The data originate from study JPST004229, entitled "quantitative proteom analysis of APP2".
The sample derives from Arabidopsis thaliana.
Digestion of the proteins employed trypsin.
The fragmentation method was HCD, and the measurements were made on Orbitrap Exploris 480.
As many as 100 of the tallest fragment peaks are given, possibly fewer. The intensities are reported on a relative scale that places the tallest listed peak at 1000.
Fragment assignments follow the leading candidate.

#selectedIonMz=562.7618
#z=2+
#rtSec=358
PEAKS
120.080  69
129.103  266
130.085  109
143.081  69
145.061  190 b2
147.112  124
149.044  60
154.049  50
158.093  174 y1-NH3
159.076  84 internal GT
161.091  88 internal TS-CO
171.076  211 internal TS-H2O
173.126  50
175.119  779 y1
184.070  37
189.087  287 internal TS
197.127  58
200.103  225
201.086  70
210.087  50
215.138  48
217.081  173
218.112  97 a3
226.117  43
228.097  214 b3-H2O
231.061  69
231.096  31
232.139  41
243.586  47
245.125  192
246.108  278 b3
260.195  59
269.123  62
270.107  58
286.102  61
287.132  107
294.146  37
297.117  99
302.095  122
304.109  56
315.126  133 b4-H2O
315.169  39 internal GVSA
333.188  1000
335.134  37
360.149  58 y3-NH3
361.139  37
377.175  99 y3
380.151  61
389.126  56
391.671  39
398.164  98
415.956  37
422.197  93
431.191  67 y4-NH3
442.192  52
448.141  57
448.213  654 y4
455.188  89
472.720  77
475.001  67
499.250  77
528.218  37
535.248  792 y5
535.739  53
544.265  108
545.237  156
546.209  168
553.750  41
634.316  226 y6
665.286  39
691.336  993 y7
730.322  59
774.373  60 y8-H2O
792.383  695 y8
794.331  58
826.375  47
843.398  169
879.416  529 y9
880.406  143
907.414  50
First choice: SGTSTGVSASDR (99%)
Mods: none
Error: -1.3 ppm
Intensity explained: 55%
Backbone bonds with an ion: 9 of 11
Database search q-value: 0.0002